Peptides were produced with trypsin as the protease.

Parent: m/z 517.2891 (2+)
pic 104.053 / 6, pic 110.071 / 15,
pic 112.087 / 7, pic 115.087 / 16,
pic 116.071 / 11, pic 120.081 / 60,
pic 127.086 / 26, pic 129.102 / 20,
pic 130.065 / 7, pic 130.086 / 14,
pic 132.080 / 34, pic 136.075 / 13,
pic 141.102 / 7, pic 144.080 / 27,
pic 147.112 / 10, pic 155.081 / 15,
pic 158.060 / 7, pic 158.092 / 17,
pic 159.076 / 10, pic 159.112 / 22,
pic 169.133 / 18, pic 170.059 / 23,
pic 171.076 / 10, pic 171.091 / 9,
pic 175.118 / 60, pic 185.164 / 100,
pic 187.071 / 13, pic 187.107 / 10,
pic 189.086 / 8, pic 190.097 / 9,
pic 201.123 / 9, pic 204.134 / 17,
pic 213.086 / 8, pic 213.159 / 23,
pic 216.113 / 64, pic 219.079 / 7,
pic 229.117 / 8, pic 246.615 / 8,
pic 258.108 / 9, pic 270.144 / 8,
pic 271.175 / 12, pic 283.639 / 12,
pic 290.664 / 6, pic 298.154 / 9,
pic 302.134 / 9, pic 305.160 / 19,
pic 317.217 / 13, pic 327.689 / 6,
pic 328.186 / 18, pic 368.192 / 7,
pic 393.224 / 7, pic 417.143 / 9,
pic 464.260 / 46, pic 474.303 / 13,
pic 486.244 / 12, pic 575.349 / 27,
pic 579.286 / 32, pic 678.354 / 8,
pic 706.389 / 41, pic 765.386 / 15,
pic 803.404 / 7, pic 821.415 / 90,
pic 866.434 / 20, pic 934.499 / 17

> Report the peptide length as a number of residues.
Its length is 9 residues.

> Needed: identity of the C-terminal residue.
Arginine (R)

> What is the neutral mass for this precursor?
By the relation M = (m/z − 1.00728) × 2, M is 1032.564 Da.

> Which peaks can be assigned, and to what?
y1 175.118; y4 474.303; y5 575.349; y6 706.389; y7 821.415; y8 934.499; b2 213.159; b3 328.186; y1-17 158.092; y2-17 271.175; y7-18 803.404; a2 185.164; imm(M) 104.053; imm(R-17) 112.087

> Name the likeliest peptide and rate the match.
{"VLDMTSVIR": "99%"}

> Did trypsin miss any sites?
No missed cleavages.